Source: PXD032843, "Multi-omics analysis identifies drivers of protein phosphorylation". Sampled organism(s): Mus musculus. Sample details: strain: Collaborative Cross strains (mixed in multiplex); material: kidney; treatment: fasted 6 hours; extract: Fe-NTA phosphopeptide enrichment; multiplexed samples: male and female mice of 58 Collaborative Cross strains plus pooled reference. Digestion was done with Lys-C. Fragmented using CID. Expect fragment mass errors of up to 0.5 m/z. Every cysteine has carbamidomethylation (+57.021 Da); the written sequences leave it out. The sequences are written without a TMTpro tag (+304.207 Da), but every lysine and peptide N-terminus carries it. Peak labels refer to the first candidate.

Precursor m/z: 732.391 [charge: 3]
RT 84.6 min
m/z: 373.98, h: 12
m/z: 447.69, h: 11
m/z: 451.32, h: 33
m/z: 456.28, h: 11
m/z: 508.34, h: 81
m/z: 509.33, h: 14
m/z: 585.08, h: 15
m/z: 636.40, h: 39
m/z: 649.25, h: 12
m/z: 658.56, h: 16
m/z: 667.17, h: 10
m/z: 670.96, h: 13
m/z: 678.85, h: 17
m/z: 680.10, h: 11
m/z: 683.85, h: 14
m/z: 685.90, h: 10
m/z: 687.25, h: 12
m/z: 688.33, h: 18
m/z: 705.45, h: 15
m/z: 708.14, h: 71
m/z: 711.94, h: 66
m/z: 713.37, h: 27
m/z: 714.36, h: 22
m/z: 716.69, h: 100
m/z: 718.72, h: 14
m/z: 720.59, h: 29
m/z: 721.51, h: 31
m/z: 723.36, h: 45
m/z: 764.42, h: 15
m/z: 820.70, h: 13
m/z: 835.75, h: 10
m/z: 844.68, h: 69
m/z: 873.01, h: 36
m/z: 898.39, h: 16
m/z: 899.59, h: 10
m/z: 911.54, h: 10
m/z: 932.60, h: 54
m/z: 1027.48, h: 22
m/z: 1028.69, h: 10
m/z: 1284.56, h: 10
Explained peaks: 451.32: y(1), 508.34: y(2), 636.40: y(3), 764.42: y(4), 911.54: y(5), 456.28: y(5)++, 585.08: y(7)++, 649.25: y(8)++, 898.39: b(5), 1027.48: b(6), 1284.56: b(8), 716.69: b(9)++, 844.68: b(11)++, 873.01: b(12)++, 509.33: y(2) isotope
Proposed peptide: ISS(+79.97)LLEEQFQQGK, probability 60% or IS(+79.97)SLLEEQFQQGK, probability 40%
The peaks do not settle the modification site.
Species: Mus musculus; Precursor neutral mass: 2194.151 Da